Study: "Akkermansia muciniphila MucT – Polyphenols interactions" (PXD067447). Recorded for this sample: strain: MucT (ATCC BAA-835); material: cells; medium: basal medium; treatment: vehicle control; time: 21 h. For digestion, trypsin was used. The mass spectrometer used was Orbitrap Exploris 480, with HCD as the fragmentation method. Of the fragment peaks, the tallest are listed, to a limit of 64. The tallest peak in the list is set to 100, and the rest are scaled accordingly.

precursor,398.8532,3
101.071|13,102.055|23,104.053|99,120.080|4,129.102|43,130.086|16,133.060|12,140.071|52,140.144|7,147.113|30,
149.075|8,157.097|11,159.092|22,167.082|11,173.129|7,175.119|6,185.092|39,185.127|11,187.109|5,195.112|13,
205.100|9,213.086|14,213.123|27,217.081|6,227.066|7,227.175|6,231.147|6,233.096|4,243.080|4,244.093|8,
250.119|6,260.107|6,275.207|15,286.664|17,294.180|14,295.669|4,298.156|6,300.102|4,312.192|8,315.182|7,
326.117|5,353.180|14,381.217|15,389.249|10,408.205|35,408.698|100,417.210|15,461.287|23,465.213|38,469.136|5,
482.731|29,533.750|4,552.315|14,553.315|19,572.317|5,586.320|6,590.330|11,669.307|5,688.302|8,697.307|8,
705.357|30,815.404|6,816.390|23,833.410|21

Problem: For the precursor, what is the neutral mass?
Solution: Neutral mass: 1193.538 Da; formula: (m/z − 1.00728) × 3.

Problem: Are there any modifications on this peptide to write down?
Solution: No.

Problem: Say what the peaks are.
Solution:
m/z 147.113: y1
m/z 275.207: y2
m/z 461.287: y3
m/z 231.147: y3++
m/z 590.330: y4
m/z 295.669: y4++
m/z 705.357: y5
m/z 353.180: y5++
m/z 833.410: y6
m/z 417.210: y6++
m/z 482.731: y7++
m/z 129.102: y1-H2O
m/z 130.086: y1-NH3
m/z 572.317: y4-H2O
m/z 286.664: y4-H2O++
m/z 815.404: y6-H2O
m/z 816.390: y6-NH3
m/z 408.205: y6-H2O++
m/z 408.698: y6-NH3++
m/z 213.086: b2-H2O
m/z 102.055: a1
m/z 205.100: TM-CO internal
m/z 233.096: TM internal
m/z 244.093: QD internal
m/z 260.107: MQ internal
m/z 315.182: WK internal
m/z 101.071: imm(Q)
m/z 104.053: imm(M)
m/z 159.092: imm(W)

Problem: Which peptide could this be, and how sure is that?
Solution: ETMQDEWKK
Confidence in the match: 0.99

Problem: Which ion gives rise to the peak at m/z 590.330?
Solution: For m/z 590.330, the assignment is y4: the last 4 residues (EWKK), charge 1+.

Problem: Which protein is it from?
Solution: ATP phosphoribosyltransferase (hisG, B2UR48), residues 192 to 200.